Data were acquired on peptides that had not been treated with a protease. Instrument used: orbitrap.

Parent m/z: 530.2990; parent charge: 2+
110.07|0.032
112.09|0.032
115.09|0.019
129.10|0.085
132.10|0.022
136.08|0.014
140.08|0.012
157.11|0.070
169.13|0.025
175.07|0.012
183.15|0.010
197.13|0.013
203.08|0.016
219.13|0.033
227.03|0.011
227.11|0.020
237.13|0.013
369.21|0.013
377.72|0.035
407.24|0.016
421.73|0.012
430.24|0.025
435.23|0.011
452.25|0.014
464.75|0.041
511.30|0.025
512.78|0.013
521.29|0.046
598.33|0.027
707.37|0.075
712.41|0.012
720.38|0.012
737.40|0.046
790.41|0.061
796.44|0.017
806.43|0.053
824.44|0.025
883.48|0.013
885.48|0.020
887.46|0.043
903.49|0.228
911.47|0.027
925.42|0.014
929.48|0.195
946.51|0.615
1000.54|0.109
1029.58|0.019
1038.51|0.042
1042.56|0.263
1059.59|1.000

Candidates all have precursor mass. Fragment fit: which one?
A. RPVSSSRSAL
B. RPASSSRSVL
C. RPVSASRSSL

C - RPVSASRSSL. b and y ions matched to peaks: 6 for A, 5 for B and 10 for C.

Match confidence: 99%
Fragment annotation:
  132.10 y1
  219.13 y2
  707.37 y7
  806.43 y8
  903.49 y9
  452.25 y9++
  511.30 b5
  598.33 b6
  377.72 b7++
  464.75 b9++
  885.48 y9-H2O
  237.13 b2-NH3
  737.40 b7-NH3
  369.21 b7-NH3++
  824.44 b8-NH3
  911.47 b9-NH3
  521.29 precursor-H2O++
  1059.59 precursor
  112.09 Imm-R-NH3